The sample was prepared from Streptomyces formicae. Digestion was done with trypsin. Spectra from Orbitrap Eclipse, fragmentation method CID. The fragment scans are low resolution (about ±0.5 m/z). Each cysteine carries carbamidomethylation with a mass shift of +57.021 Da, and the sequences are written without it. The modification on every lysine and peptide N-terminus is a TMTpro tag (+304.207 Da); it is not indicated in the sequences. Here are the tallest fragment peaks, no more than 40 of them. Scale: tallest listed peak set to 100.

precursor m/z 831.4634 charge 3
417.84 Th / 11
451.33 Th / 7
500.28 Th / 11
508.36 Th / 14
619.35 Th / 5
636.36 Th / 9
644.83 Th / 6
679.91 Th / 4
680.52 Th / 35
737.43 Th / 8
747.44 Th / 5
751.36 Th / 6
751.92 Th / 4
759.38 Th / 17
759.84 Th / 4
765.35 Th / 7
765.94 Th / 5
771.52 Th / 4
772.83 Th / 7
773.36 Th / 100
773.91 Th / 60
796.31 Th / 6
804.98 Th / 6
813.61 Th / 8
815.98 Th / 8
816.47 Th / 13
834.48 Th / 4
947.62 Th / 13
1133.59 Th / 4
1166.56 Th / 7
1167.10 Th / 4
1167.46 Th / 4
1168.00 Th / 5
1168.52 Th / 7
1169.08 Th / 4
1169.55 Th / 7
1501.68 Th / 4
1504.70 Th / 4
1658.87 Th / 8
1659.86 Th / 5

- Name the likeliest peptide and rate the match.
  KFDCEAWIPTQGK [0.99]

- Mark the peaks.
  773.36 is b7++, 680.52 is b6++, 508.36 is y2+, 816.47 is y5-H2O+, 947.62 is y6+, 417.84 is y5++, 500.28 is b3++, 636.36 is y3+, 1658.87 is b8+, 451.33 is y1+, 804.98 is y11++, 644.83 is b5++, 619.35 is y3-NH3+, 1659.86 is b8+ isotope, 747.44 is y10++, 834.48 is y5+, 1133.59 is y7+

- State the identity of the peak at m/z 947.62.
  m/z 947.62 is assigned as y6+, that is, the last 6 residues (IPTQGK), charge 1+.

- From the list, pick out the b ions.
  b3, b5, b6, b7 and b8.

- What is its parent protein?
  Serine--tRNA ligase (serS, A0A291QC04), residues 333 to 345.

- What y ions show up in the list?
  y1, y2, y3, y5, y6, y7, y10 and y11.